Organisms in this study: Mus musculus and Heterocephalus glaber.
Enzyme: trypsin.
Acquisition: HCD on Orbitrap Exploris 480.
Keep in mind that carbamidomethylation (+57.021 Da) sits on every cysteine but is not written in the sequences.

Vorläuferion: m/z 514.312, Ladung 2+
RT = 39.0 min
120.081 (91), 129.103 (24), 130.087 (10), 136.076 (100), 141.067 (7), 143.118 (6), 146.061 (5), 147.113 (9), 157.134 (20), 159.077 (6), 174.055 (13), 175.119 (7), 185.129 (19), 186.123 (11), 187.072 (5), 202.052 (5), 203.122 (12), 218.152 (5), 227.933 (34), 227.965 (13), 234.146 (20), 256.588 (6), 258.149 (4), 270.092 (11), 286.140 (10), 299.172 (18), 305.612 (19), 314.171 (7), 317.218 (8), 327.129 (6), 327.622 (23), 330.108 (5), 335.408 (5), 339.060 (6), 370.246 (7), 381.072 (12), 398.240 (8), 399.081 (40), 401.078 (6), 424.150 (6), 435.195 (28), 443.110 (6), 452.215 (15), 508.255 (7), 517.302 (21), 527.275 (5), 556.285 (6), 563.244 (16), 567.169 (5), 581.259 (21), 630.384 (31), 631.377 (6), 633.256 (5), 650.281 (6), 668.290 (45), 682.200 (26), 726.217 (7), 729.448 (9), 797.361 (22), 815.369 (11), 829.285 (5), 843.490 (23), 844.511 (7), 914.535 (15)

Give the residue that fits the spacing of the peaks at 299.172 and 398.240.
The separation is 99.068, consistent with valine (V) at residue mass 99.068.

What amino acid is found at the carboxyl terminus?
K, lysine.

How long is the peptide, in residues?
The peptide has 10 residues.

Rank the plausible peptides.
IANVIAEVAK
Confidence: 99%
Competing matches: none found

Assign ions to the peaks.
y6 = 630.384, y1-H2O = 129.103, y8 = 843.490, y5 = 517.302, a2 = 157.134, b2 = 185.129, b3 = 299.172, y9 = 914.535, y1-NH3 = 130.087, y7 = 729.448, y1 = 147.113, y3 = 317.218, b4 = 398.240, a4 = 370.246, y2 = 218.152